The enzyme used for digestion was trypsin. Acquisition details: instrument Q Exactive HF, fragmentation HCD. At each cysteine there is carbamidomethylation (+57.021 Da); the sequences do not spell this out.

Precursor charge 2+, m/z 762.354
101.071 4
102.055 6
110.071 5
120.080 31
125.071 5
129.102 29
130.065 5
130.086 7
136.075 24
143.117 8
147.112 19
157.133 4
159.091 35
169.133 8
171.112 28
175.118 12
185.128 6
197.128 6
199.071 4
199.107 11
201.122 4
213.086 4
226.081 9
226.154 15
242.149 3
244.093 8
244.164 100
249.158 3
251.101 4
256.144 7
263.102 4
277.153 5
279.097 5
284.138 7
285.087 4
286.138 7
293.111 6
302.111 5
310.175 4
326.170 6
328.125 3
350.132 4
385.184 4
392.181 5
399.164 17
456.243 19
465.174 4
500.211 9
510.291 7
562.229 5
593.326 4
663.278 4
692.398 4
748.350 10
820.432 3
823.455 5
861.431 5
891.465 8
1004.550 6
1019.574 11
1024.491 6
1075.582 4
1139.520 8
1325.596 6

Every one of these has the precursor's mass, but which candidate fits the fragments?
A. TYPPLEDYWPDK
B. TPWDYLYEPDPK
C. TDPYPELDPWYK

B, peptide TPWDYLYEPDPK.

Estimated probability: 0.99
Interpreted peaks: imm. E 102.055; y1-H2O 129.102; y1-NH3 130.086; imm. Y 136.075; y1 147.112; imm. W 159.091; a2 171.112; b2 199.107; int PD 213.086; y2-H2O 226.154; y2 244.164; int YL-CO 249.158; int DY-CO 251.101; int PW-CO 256.144; int YL 277.153; int DY 279.097; int PW 284.138; int YE 293.111; int WD 302.111; b3 385.184; int DYL 392.181; int PWD 399.164; y4 456.243; int WDY 465.174; b4 500.211; int PWDY 562.229; b5 663.278; y6 748.350; y7 861.431; y8 1024.491; y9 1139.520; y10 1325.596